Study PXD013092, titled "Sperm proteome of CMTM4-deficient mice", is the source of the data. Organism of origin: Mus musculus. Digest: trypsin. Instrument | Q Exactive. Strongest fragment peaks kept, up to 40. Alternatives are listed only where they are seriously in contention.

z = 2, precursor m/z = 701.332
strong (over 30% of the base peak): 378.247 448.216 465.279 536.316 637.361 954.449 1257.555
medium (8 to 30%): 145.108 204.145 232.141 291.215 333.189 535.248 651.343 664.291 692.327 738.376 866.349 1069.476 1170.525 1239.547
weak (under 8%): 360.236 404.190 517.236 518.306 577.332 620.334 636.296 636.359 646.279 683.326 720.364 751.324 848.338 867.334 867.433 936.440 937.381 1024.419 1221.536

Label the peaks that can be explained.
{"291.215": "y1 +K[iTRAQ4plex]", "378.247": "y2 +S", "465.279": "y3 +S", "536.316": "y4 +A", "651.343": "y5 +D", "738.376": "y6 +S", "954.449": "y8 +SE", "1069.476": "y9 +D", "1170.525": "y10 +T", "232.141": "b1 +[iTRAQ4plex]-S", "333.189": "b2 +T", "448.216": "b3 +D", "535.248": "b4 +S", "664.291": "b5 +E", "751.324": "b6 +S", "866.349": "b7 +D", "937.381": "b8 +A", "1024.419": "b9 +S", "360.236": "y2-H2O", "518.306": "y4-H2O", "720.364": "y6-H2O", "936.440": "y8-H2O", "517.236": "b4-H2O", "646.279": "b5-H2O", "848.338": "b7-H2O", "204.145": "a1", "636.296": "a5", "692.327": "precursor-H2O^2+", "145.108": "tag ion"}

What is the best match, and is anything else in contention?
[iTRAQ4plex]-STDSESDASSK[iTRAQ4plex]
Assignment confidence: secure

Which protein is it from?
Cylicin-1 (Cylc1, A0A1B0GR13), residues 421 to 431.

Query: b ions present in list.
b1, b2, b3, b4, b5, b6, b7, b8 and b9.

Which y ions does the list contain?
y1, y2, y3, y4, y5, y6, y8, y9 and y10.